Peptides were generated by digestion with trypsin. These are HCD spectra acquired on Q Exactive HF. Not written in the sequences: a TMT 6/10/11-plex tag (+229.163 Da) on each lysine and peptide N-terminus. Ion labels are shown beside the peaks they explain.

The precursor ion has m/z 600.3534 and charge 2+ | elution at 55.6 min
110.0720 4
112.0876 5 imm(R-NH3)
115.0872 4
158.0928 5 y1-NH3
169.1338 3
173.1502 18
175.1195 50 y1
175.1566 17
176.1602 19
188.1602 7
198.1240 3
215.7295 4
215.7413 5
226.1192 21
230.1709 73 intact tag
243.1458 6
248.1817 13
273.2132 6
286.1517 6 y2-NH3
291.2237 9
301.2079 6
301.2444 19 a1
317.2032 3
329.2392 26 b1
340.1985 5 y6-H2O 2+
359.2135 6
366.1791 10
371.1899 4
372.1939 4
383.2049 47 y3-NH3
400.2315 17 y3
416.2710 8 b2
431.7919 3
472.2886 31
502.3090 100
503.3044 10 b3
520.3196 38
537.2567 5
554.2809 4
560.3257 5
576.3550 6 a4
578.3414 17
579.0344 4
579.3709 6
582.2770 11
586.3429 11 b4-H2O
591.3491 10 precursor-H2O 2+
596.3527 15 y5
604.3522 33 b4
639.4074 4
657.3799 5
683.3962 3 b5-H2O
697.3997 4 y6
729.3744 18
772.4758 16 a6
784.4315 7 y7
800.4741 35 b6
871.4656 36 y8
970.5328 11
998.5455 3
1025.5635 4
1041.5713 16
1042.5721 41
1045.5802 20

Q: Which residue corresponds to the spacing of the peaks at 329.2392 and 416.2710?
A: Measured gap 87.0318 versus residue mass 87.0320: a match to serine (S).

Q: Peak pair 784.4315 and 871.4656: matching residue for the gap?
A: That is a gap of 87.0341, so it matches serine (S) (residue mass 87.0320).

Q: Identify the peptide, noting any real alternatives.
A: VSSTPVPQR, 99%

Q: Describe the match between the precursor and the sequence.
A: Theoretical m/z = 600.3509, thus error = +4.1 ppm.

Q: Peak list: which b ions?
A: b1, b2, b3, b4 and b6.